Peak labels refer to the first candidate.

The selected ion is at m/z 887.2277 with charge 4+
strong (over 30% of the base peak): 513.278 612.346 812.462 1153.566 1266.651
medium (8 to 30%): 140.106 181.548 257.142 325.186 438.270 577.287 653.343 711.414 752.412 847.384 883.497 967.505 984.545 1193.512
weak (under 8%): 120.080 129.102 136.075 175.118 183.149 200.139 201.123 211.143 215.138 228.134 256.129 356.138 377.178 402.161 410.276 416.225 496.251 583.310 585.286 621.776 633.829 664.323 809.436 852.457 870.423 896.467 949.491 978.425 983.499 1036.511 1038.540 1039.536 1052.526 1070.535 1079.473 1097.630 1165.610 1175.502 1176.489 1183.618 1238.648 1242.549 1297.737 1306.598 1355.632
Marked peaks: 175.118: y1 +R, 416.225: y4 +PSG, 513.278: y5 +P, 257.142: y5^2, 612.346: y6 +V, 711.414: y7 +V, 812.462: y8 +T, 883.497: y9 +A, 984.545: y10 +T, 1097.630: y11 +L, 1297.737: y13 +SL, 356.138: b3 +MSH, 653.343: b5 +LK[+56.0262], 752.412: b6 +V, 809.436: b7 +G, 896.467: b8 +S, 967.505: b9 +A, 1038.540: b10 +A, 1153.566: b11 +D, 577.287: b11^2, 1266.651: b12 +I, 633.829: b12^2, 852.457: b16^2, 496.251: y5-17, 949.491: b9-18, 1238.648: a12, 183.149: int(IP-28), 200.139: int(IN-28), 201.123: int(IS), 211.143: int(IP), 215.138: int(LT), 228.134: int(IN), 325.186: int(PIN), 438.270: int(IPIN), 1039.536: b10 13C
Best candidate: MSHLK[+56.0262]VGSAADIPINISETDLSLLTATVVPPSGR
Certainty: 0.90
Modifications: propionylation on K5 | Molecular formula: C155H261N41O51S | Bonds covered: 20 of 33 | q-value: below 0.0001 | Source protein: Filamin-A (FLNA, P21333) | Taxon: Homo sapiens | Precursor neutral mass: 3544.882 Da

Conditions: Species in the dataset: Escherichia coli and Homo sapiens. Experimental condition: strain: A549; material: cells; treatment: 4% formaldehyde fixation; dose: 1 mM labeling reagent; time: 30 min labeling; medium: Ham's F-12K with 10% FBS. The enzyme used for digestion was trypsin. The instrument in this experiment was Orbitrap Eclipse; ions were fragmented by HCD.